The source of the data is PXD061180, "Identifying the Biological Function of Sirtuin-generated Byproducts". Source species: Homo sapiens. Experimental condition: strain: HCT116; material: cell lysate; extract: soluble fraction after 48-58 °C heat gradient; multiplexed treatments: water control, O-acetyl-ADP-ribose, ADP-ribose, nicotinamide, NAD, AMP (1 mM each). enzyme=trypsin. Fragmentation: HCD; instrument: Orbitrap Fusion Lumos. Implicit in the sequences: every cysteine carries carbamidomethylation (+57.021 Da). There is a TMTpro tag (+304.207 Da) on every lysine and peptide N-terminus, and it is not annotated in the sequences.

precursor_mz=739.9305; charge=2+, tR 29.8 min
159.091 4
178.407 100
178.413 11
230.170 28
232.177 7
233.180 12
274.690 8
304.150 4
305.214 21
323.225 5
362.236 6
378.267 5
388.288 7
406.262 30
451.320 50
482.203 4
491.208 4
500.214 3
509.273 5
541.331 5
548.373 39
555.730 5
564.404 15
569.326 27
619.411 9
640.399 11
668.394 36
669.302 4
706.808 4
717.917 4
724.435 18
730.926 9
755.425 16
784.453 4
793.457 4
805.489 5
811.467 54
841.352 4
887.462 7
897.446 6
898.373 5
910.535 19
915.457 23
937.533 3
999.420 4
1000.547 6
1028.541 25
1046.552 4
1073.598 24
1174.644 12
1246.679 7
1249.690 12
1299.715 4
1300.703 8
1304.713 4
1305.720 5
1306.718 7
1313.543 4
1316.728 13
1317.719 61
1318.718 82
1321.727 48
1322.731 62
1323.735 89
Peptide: TYVSCLK (prob. 99%)
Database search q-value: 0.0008; Source protein: A-kinase anchor protein 1, mitochondrial (AKAP1, Q92667); Organism: Homo sapiens; Residues whose order the peaks leave open: none
Ion assignments: y(1) at 451.320, y(2) at 564.404, y(3) at 724.435, y(4) at 811.467, y(5) at 910.535, y(6) at 1073.598, b(1) at 406.262, b(2) at 569.326, b(3) at 668.394, b(4) at 755.425, b(5) at 915.457, b(6) at 1028.541, y(4)-H2O at 793.457, b(5)-H2O at 897.446, a(1) at 378.267, a(2) at 541.331, a(3) at 640.399, a(5) at 887.462, a(6) at 1000.547, precursor-H2O++ at 730.926, cleaved tag at 305.214